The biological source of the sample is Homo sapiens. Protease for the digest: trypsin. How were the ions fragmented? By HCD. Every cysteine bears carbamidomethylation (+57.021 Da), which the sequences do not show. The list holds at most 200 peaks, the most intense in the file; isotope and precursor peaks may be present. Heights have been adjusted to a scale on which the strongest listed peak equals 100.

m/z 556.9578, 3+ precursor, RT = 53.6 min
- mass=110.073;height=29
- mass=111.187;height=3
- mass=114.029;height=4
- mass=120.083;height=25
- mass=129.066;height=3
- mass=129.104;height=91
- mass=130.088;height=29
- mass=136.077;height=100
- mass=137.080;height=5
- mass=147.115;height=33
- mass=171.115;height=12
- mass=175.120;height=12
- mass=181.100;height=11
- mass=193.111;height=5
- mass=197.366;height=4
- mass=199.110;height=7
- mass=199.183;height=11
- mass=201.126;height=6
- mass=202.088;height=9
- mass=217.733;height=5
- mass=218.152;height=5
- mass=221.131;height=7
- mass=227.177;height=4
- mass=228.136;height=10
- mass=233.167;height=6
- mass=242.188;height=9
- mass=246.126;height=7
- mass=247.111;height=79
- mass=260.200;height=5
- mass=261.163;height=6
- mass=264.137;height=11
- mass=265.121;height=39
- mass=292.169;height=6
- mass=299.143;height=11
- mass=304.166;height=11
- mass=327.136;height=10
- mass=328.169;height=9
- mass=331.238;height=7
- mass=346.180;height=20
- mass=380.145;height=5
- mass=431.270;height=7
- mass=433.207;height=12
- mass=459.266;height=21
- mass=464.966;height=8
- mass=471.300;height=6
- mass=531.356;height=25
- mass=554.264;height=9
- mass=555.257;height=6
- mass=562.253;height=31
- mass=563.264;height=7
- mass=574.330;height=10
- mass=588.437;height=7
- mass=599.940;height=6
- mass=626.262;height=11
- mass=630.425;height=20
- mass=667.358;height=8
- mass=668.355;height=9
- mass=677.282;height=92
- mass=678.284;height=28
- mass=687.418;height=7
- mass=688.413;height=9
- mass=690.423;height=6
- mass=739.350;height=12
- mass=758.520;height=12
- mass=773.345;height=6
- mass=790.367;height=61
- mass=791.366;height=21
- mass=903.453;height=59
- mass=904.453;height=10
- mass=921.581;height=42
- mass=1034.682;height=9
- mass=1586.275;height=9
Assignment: YYLNLVLIDEEER
Reliability: 0.99
PTMs: none
Calculated mass: 1667.8407 Da
Error: +6.5 ppm
Bond coverage: 10 of 12
From protein: Vacuolar protein sorting-associated protein 26B (VPS26B, Q4G0F5)
Residues: 270-282
Species: Homo sapiens
Neutral mass: 1667.852 Da
Order taken from the database: L3-N4
Matched peaks: 175.120: y1, 304.166: y2, 433.207: y3, 562.253: y4, 677.282: y5, 790.367: y6, 903.453: y7, 327.136: b2, 554.264: b4, 667.358: b5, 773.345: y6-NH3, 299.143: a2, 136.077: Imm-Y, 137.080: Imm-Y M+1, 678.284: y5 M+1, 791.366: y6 M+1, 904.453: y7 M+1